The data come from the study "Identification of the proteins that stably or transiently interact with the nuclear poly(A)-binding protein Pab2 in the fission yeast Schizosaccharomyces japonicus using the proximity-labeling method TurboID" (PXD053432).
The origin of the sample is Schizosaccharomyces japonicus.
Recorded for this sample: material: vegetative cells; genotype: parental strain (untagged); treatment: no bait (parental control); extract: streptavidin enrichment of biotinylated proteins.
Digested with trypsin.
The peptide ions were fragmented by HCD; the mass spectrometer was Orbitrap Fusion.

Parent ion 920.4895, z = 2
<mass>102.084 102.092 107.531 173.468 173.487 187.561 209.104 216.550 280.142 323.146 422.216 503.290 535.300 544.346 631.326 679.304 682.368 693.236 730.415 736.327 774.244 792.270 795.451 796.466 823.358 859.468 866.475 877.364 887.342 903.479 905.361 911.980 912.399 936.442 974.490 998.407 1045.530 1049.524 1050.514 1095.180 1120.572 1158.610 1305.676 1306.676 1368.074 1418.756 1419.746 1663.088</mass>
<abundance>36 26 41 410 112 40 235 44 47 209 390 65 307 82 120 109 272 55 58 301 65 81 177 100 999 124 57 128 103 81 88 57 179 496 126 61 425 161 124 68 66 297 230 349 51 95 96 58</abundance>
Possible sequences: {"AHNVLFIADEVQTGVAR": 0.99}
Calculated mass: 1838.9639 Da
Precursor error: +0.3 ppm
Stretches of unproven order: A1-H2, V11-Q12, T13-R17
Peak labels:
209.104 b2
323.146 b3
422.216 b4
503.290 y5
535.300 b5
682.368 b6
730.415 y7
795.451 b7
859.468 y8
866.475 b8
911.980 prec-17^2+
974.490 y9
1045.530 y10
1158.610 y11
1305.676 y12
1306.676 y12 iso1
1418.756 y13